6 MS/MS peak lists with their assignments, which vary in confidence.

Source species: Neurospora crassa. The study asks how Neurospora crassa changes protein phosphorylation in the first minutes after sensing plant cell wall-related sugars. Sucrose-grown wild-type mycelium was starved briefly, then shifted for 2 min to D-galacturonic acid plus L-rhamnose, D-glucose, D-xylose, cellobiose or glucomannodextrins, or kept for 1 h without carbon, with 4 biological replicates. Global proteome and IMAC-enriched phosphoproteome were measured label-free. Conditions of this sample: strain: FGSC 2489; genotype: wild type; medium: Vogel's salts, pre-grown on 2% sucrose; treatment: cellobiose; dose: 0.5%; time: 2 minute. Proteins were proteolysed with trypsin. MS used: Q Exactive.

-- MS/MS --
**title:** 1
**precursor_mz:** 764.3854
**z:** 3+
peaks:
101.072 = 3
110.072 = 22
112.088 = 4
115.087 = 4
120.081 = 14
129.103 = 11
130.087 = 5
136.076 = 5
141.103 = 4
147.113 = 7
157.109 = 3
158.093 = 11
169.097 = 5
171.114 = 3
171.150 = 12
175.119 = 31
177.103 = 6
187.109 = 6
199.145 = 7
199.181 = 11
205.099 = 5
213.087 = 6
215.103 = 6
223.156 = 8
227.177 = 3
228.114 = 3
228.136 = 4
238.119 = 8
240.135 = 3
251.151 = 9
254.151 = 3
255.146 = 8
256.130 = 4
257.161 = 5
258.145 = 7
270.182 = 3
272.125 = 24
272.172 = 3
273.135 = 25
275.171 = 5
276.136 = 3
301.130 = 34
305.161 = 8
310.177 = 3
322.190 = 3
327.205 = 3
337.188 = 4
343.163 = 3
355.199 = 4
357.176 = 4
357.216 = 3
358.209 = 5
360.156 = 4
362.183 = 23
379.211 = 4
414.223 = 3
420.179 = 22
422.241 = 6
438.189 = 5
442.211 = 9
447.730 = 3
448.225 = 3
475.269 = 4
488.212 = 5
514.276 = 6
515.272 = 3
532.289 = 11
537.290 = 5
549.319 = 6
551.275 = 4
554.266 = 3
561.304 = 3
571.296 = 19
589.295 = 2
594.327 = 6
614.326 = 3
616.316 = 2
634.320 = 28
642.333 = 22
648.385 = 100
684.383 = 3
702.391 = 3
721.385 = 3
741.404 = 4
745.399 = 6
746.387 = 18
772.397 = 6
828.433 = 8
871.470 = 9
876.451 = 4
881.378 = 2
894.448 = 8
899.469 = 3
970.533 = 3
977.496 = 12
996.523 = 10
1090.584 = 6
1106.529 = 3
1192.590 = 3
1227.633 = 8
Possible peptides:
#1 VVAEN[Deamidated]NLSHDLTPASVAGGGGAPR via the M+1 peak, 0.35
#2 VVAENN[Deamidated]LSHDLTPASVAGGGGAPR via the M+1 peak, 0.30
#3 VVAENNLSHDLTPASVAGGGGAPR via the M+2 peak, 0.25
Assigned peaks, assuming the first: y_1 175.119 | y_8 642.333 | imm(H) 110.072 | y_7 571.296 | a_2 171.150 | y_1-NH3 158.093 | y_12 996.523 | int(PAS-H2O) 238.119 | y_10 828.433 | y_2-NH3 255.146 | int(ASV) 258.145 | b_2 199.145 | y_6 514.276 | y_9 741.404 | int(TPAS) 357.176 | imm(R-NH3) 112.088 | int(PAS) 256.130 | int(VAG) 228.136 | int(PASV) 355.199 | y_1-H2O 157.109 | b_3 270.182 | y_11 899.469 | int(ASV-H2O) 240.135 | y_2 272.172 | int(N[Deamidated]NL) 343.163 | y_7-NH3 554.266

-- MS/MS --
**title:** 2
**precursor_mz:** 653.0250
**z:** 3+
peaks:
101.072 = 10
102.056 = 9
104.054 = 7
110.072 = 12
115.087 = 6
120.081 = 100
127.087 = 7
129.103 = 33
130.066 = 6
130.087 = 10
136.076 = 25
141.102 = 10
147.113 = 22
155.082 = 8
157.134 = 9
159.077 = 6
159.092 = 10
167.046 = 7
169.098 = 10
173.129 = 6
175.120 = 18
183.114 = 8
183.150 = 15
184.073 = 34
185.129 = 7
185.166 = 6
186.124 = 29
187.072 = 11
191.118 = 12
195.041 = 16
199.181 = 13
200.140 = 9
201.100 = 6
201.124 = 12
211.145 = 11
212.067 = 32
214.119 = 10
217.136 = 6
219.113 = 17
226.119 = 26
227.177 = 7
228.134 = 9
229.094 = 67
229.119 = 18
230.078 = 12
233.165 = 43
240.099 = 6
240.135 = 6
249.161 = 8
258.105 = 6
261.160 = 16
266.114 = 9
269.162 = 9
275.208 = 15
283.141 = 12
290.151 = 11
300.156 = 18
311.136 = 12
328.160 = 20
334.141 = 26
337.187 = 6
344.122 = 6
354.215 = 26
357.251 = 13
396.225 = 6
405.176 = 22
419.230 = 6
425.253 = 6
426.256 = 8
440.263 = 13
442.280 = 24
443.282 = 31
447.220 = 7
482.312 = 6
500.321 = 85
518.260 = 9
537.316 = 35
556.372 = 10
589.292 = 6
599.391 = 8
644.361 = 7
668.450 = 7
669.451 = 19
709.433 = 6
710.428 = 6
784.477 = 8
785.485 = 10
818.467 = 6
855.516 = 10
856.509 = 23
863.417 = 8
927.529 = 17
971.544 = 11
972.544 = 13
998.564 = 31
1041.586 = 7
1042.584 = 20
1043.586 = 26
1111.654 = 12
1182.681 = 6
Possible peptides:
#1 NNVLDAFAIAAEQVPQKK via the M+1 peak, 0.99
Assigned peaks: imm(F) 120.081 | y_4 500.321 | b_2 229.094 | y_1-H2O 129.103 | b_2-NH3 212.067 | y_9 998.564 | int(DAF) 334.141 | int(PQK) 354.215 | int(DAFA) 405.176 | y_1 147.113 | b_3 328.160 | int(LDA) 300.156 | y_8 927.529 | y_2 275.208 | y_10 1111.654 | b_3-NH3 311.136 | int(AFA) 290.151 | y_1-NH3 130.087 | imm(Q) 101.072 | imm(E) 102.056 | y_5 599.391 | y_6-NH3 710.428 | y_11 1182.681 | a_2 201.100 | y_4-H2O 482.312

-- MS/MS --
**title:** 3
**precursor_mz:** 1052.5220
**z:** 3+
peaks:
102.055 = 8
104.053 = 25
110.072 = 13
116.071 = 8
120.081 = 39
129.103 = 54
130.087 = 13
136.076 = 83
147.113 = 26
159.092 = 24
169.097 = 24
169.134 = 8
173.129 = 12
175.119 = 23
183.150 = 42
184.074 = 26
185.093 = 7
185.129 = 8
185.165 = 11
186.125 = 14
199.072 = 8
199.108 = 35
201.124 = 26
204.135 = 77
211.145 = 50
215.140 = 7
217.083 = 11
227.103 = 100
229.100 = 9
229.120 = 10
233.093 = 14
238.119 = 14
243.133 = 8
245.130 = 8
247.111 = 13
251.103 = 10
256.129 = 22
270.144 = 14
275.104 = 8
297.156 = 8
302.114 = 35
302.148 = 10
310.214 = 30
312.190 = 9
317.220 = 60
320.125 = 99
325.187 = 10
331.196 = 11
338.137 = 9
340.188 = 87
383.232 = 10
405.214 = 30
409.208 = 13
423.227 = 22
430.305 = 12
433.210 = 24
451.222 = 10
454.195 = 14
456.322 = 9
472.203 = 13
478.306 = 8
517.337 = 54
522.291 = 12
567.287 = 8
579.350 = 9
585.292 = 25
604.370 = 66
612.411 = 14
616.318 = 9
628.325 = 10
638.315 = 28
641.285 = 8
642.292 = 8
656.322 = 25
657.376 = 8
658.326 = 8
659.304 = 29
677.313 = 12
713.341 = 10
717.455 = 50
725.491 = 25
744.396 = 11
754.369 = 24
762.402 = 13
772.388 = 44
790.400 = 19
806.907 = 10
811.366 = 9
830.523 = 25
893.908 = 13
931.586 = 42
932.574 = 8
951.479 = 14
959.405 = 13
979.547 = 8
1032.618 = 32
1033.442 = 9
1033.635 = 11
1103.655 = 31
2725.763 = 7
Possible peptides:
#1 YSSLPEIPSASELAGMDSSEATTLLSSLLGK via the M+1 peak, 0.99
Assigned peaks: b_3-H2O 320.125 | int(LPE) 340.188 | imm(Y) 136.076 | y_2 204.135 | y_6 604.370 | y_3 317.220 | y_5 517.337 | y_1-H2O 129.103 | y_7 717.455 | b_7-H2O 772.388 | y_9 931.586 | y_10 1032.618 | y_11 1103.655 | b_6-H2O 659.304 | y_1 147.113 | int(PSASEL) 585.292 | imm(M) 104.053 | b_4-H2O 433.210 | a_4 423.227 | int(PSA) 256.129 | b_7 790.400 | y_2-H2O 186.125 | b_2-H2O 233.093 | int(PSA-H2O) 238.119 | int(PSASE) 472.203 | a_7 762.402 | y_1-NH3 130.087 | y_4 430.305 | b_6 677.313 | b_4 451.222 | b_2 251.103 | b_3 338.137 | imm(E) 102.055

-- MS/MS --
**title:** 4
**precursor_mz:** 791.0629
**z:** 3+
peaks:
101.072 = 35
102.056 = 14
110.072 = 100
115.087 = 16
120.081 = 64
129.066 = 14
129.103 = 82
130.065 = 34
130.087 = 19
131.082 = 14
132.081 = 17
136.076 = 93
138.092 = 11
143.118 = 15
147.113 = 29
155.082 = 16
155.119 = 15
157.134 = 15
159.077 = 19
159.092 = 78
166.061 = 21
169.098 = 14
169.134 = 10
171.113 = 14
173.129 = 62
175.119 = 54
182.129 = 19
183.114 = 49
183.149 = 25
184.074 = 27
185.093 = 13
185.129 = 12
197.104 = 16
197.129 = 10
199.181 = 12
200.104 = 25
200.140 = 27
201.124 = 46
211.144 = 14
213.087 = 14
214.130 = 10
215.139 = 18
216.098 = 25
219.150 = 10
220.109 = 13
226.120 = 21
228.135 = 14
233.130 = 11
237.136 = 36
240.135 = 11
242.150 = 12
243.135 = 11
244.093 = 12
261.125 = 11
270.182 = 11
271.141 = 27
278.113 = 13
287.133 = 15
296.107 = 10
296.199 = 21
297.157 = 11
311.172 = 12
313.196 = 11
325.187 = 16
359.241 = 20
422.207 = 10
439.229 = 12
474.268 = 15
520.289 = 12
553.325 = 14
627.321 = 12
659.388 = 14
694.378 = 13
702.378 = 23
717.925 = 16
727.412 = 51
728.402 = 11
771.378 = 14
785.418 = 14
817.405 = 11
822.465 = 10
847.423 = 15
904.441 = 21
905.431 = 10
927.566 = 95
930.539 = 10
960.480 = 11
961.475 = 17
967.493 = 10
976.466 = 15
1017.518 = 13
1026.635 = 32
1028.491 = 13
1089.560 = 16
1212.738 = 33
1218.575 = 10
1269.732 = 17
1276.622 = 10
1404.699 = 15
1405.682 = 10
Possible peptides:
#1 VHYNLPMSPLELEMYHQIR via the M+1 peak, 0.85
#2 anything else, 0.15
Assigned peaks: imm(H) 110.072 | imm(Y) 136.076 | y_1 175.119 | b_2 237.136 | imm(Q) 101.072 | y_8 1089.560 | y_7 976.466 | y_6 847.423 | y_4 553.325 | imm(E) 102.056 | b_5 627.321 | y_9 1218.575

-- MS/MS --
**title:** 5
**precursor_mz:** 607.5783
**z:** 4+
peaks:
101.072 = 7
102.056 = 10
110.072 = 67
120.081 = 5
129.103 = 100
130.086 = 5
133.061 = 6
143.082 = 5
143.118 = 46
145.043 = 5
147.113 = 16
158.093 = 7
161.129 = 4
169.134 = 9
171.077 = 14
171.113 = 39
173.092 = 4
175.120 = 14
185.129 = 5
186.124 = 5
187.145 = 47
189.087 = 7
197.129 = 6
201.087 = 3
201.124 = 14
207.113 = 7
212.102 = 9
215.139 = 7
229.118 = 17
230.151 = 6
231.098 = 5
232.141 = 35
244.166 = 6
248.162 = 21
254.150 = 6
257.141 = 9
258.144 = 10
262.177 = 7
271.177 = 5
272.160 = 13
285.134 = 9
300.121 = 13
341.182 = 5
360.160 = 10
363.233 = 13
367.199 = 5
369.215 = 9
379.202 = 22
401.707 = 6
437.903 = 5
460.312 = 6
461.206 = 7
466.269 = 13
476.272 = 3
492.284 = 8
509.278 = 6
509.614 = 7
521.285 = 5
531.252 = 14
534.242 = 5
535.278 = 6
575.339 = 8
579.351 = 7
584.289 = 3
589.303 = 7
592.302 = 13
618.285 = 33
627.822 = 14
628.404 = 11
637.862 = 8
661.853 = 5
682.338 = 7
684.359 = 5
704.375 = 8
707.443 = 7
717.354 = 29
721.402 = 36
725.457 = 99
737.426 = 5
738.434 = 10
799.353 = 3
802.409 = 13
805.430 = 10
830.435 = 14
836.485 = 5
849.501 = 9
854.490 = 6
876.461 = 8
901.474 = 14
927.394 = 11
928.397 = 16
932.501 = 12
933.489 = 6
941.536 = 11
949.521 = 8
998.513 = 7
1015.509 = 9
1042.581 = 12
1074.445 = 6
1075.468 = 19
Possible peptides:
#1 TLKPGVRPVDPNHNALVSPSDGR via the M+1 peak, 0.99
Assigned peaks: imm(H) 110.072 | a_2 187.145 | y_2 232.141 | y_6 618.285 | y_7 717.354 | y_8 830.435 | y_5 531.252 | y_1 175.120 | y_9 901.474 | int(PSD) 300.121 | y_10 1015.509 | b_12^2+ 637.862 | y_1-NH3 158.093 | b_2 215.139 | y_13^2+ 682.338 | b_6-NH3 579.351 | b_14^3+ iso1 509.614 | b_2-H2O 197.129 | b_14^3+ 509.278 | int(PGV) 254.150 | int(PNHNA) 534.242

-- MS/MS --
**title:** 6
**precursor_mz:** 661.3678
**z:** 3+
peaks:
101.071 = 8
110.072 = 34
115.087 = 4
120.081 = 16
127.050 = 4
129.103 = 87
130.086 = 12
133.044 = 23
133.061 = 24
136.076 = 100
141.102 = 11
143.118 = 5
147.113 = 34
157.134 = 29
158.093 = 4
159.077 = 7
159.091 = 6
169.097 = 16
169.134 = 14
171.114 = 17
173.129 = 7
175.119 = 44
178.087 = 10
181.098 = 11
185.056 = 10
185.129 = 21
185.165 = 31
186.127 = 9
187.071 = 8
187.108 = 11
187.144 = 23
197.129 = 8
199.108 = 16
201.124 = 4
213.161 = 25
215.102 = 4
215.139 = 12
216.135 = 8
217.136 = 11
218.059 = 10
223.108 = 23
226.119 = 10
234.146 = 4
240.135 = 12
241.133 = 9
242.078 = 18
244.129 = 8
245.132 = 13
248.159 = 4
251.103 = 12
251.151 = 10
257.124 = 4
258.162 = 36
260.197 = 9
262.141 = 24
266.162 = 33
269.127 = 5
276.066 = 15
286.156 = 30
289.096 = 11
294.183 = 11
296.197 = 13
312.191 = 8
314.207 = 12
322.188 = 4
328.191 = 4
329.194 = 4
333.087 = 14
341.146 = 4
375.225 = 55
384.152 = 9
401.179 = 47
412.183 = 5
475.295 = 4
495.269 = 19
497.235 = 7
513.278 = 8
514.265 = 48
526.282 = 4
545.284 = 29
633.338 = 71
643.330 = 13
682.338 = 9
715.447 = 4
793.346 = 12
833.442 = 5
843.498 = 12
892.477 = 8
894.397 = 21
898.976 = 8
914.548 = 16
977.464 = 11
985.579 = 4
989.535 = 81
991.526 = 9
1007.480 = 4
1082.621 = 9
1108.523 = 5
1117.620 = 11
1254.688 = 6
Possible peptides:
#1 LADGSVAIHKPPIHPSWR via the M+1 peak, 0.90
Assigned peaks: y_8 989.535 | y_1 175.119 | imm(H) 110.072 | a_2 157.134 | y_4 545.284 | b_2 185.129 | y_8^2+ 495.269 | y_9 1117.620 | y_5 682.338 | y_16^2+ 898.976 | y_7 892.477 | y_10 1254.688 | imm(W) 159.091 | y_1-NH3 158.093